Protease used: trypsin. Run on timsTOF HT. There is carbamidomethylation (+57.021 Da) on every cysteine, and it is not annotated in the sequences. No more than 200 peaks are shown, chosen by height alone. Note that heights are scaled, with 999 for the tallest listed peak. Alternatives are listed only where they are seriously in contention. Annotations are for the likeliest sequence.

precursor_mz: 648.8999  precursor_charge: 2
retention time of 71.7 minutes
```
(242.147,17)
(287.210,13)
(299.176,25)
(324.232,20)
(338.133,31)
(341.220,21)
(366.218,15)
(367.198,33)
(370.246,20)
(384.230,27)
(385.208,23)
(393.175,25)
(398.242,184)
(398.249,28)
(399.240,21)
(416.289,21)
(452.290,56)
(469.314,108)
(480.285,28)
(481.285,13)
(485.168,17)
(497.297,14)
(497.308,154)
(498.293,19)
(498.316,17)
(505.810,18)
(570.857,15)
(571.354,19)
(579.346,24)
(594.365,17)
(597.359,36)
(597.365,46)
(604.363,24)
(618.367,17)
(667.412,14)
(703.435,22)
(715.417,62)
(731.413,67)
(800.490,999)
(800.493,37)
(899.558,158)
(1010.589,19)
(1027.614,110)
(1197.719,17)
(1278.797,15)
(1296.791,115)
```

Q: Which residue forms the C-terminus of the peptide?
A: Lysine, i.e. K.

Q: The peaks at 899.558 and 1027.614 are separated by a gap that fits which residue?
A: gap=128.056; residue=glutamine (Q); residue mass=128.059

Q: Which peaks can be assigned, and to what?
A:
y4: 416.289
y6: 604.363
y7: 703.435
y8: 800.490
y9: 899.558
y10: 1027.614
y11++: 570.857
y12: 1197.719
b4: 398.242
b5: 497.308
b6: 594.365
y10-NH3: 1010.589
b5-NH3: 480.285
a4: 370.246
a5: 469.314
precursor: 1296.791
internal IQV: 341.220
internal PVST: 385.208
internal PVSTL: 498.293
internal PVSTLV: 597.359
b5-NH3 iso1: 481.285
b5 iso1: 498.316
y11++ iso1: 571.354

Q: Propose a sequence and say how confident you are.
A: VGIQVPVSTLVGK, 0.99

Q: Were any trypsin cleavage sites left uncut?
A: Missed sites: 0.